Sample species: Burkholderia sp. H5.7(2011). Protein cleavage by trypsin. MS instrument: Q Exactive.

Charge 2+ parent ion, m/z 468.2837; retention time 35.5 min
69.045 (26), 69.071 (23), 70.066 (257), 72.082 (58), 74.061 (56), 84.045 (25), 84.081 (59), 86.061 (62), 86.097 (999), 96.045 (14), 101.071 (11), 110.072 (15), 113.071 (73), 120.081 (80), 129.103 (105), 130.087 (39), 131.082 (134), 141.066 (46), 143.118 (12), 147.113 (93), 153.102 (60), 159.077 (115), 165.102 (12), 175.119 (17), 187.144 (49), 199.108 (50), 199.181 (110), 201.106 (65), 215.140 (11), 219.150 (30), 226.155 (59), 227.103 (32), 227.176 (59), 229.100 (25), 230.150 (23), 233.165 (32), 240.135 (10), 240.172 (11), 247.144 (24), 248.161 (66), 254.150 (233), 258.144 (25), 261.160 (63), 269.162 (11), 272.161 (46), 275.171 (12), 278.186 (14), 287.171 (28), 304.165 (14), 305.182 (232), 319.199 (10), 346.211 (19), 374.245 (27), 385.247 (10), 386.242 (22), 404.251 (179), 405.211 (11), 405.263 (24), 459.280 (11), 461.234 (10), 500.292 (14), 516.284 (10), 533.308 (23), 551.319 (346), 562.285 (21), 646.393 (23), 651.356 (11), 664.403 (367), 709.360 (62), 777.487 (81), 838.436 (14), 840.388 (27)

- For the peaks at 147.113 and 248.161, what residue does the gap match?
  The observed gap, 101.048, agrees with the residue mass of threonine (T), 101.048.

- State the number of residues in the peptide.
  9 residues long.

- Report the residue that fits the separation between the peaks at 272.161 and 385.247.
  The distance between the peaks is 113.086, which fits the residue mass of leucine or isoleucine (L/I), 113.084.

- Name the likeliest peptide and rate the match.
  - GTILFVGTK (99%)

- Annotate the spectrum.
  72.082 (Imm-V) | 74.061 (Imm-T) | 84.081 (Imm-K-NH3) | 86.097 (Imm-L/I) | 120.081 (Imm-F) | 129.103 (y1-H2O) | 130.087 (y1-NH3) | 131.082 (a2) | 141.066 (b2-H2O) | 147.113 (y1) | 159.077 (b2) | 187.144 (internal TI-CO) | 199.181 (internal IL-CO) | 215.140 (internal TI) | 219.150 (internal FV-CO) | 227.176 (internal IL) | 230.150 (y2-H2O) | 233.165 (internal LF-CO) | 240.135 (internal VGT-H2O) | 247.144 (internal FV) | 248.161 (y2) | 254.150 (b3-H2O) | 258.144 (internal VGT) | 261.160 (internal LF) | 272.161 (b3) | 287.171 (y3-H2O) | 304.165 (internal FVG) | 305.182 (y3) | 374.245 (internal ILF) | 385.247 (b4) | 386.242 (y4-H2O) | 404.251 (y4) | 405.211 (internal FVGT) | 459.280 (p-H2O^2+) | 533.308 (y5-H2O) | 551.319 (y5) | 646.393 (y6-H2O) | 664.403 (y6) | 777.487 (y7)